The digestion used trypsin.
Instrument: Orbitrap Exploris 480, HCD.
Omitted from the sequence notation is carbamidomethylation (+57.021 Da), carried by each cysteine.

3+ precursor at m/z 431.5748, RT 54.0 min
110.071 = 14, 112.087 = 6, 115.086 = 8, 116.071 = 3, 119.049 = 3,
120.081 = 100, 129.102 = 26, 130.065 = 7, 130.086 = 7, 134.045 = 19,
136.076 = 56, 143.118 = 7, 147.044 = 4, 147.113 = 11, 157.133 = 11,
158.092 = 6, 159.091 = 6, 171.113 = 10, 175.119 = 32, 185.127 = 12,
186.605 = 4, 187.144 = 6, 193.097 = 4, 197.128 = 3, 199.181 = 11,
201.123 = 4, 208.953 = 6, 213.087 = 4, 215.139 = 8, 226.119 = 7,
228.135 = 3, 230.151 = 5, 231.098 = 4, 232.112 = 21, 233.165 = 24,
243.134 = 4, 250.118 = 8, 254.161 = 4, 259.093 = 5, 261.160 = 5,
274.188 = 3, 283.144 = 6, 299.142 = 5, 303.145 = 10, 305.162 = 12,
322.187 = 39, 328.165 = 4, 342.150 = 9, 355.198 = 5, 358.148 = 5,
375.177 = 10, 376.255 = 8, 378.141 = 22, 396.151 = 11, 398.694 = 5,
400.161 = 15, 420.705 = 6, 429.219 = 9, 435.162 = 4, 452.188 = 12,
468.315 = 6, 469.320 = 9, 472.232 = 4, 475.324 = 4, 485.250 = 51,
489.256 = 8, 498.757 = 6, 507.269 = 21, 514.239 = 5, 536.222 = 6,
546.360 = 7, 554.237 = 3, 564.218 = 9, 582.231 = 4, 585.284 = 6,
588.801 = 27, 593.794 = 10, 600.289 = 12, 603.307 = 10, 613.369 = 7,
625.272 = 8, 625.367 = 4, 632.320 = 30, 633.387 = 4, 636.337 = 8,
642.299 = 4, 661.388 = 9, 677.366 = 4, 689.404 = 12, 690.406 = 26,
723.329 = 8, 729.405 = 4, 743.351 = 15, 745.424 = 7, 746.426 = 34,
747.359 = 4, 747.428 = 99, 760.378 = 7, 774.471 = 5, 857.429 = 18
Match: FIEELDAVTKK [0.99]
Chemical formula: C59H97N13O19 | Monoisotopic mass: 1291.7024 Da | Intensity explained: 17% | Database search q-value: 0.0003 | Order not shown by the fragments: F1-I2, T9-K10
Peak assignments:
| m/z | ion |
|---|---|
| 120.081 | imm. F |
| 129.102 | y1-H2O |
| 130.086 | y1-NH3 |
| 147.113 | y1 |
| 233.165 | a2 |
| 261.160 | b2 |
| 376.255 | y3 |
| 475.324 | y4 |
| 546.360 | y5 |
| 661.388 | y6 |
| 747.359 | b6 |
| 774.471 | y7 |